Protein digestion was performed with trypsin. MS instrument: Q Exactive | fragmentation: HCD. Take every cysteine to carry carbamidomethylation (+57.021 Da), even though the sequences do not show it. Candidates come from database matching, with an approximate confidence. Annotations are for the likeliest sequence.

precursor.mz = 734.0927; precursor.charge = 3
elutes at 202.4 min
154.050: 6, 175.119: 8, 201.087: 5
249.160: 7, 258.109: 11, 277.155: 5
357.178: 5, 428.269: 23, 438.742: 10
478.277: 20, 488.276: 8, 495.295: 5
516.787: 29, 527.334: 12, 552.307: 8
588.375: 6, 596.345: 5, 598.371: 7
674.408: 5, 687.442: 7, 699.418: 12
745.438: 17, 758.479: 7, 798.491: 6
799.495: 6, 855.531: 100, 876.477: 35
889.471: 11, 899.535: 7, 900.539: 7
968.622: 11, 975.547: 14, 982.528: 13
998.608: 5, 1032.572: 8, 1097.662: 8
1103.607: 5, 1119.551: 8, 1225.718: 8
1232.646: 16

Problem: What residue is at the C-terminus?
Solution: The residue is lysine (K).

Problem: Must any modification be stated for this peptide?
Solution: No, none to report.

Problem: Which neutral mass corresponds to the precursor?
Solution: 2199.256 Da. Working: subtract the proton mass 1.00728 from the m/z, then multiply by 3.

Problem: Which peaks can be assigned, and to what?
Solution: y5 = 588.375 | y6 +V = 687.442 | y7 +A = 758.479 | y8 +P = 855.531 | y8²⁺ = 428.269 | y9 +L = 968.622 | y10 +E = 1097.662 | y12 +GA = 1225.718 | b5 = 478.277 | b8 +PVA = 745.438 | b9 +M = 876.477 | b9²⁺ = 438.742 | b10 +V = 975.547 | b10²⁺ = 488.276 | b11 +G = 1032.572 | b11²⁺ = 516.787 | b12 +A = 1103.607 | b12²⁺ = 552.307 | b13 +E = 1232.646 | int. AE = 201.087 | int. GAE = 258.109 | int. VGAE = 357.178 | int. PAVNL = 495.295 | int. PAVNLT = 596.345

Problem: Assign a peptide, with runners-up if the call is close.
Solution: AGLHVPVAMVGAELPAVNLTIK
How sure: high
Could also be: none in contention

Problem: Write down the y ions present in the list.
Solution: y5, y6, y7, y8, y9, y10 and y12.

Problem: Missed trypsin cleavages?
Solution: Count: 0.